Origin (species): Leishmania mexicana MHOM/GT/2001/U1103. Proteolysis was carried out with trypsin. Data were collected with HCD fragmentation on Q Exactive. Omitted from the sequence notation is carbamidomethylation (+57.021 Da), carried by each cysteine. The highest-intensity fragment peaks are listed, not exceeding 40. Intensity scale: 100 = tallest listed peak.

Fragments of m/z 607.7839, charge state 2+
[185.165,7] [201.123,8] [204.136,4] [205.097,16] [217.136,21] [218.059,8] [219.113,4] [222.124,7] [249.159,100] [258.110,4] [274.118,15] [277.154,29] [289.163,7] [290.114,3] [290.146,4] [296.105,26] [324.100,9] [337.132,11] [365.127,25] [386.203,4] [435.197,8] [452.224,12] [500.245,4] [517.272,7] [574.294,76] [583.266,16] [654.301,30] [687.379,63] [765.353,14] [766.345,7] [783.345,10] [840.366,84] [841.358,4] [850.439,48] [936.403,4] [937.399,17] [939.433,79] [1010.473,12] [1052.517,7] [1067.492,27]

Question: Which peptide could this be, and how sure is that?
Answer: {"FGCYIGNIDR": 0.99}

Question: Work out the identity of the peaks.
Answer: 205.097 -> b2, 290.146 -> y2, 337.132 -> a3, 365.127 -> b3, 386.203 -> y3-NH3, 500.245 -> y4-NH3, 517.272 -> y4, 574.294 -> y5, 687.379 -> y6, 850.439 -> y7, 1010.473 -> y8, 1067.492 -> y9

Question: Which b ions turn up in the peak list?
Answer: b2 and b3.

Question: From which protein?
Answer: RNA-binding protein (LMXM_18_0220, E9ARF9), residues 10 to 19.

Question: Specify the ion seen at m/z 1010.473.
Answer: The peak at m/z 1010.473 comes from y8, that is, the last 8 residues (CYIGNIDR), charge 1+.